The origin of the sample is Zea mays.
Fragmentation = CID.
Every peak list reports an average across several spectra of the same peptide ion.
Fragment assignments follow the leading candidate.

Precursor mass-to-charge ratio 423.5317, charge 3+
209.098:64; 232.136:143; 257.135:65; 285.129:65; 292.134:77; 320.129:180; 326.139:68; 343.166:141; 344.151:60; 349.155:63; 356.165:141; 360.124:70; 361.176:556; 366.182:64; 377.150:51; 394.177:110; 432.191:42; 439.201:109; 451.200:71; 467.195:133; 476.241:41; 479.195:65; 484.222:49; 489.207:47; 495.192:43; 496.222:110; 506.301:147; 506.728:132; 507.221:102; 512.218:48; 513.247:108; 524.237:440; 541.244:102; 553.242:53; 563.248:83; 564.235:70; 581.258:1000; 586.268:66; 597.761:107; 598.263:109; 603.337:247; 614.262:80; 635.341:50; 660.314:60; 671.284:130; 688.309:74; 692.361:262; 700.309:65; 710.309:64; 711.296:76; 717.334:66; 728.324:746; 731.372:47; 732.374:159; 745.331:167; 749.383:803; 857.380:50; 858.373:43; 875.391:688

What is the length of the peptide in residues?
Peptide length = 11 residues.

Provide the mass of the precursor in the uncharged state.
Neutral mass = 3 × (m/z − 1.00728) = 1267.573 Da.

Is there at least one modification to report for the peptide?
No, there is none to report.

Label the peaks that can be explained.
232.136 [y2] | 361.176 [y3] | 524.237 [y4] | 581.258 [y5] | 728.324 [y6] | 875.391 [y7] | 506.728 [y8²⁺] | 394.177 [b4] | 541.244 [b5] | 688.309 [b6] | 745.331 [b7] | 343.166 [y3-H2O] | 344.151 [y3-NH3] | 563.248 [y5-H2O] | 564.235 [y5-NH3] | 710.309 [y6-H2O] | 711.296 [y6-NH3] | 857.380 [y7-H2O] | 597.761 [y10-NH3²⁺] | 377.150 [b4-NH3] | 671.284 [b6-NH3] | 366.182 [a4] | 513.247 [a5] | 660.314 [a6] | 717.334 [a7] | 209.098 [internal AH] | 257.135 [internal HF-CO] | 285.129 [internal HF] | 356.165 [internal AHF] | 432.191 [internal HFF] | 484.222 [internal QAHF] | 507.221 [y8²⁺ 13C] | 598.263 [y10-NH3²⁺ 13C] | 858.373 [y7-H2O 13C]

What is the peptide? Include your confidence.
GQAHFFGYEGR
Chance of being right: 0.99

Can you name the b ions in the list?
b4, b5, b6 and b7.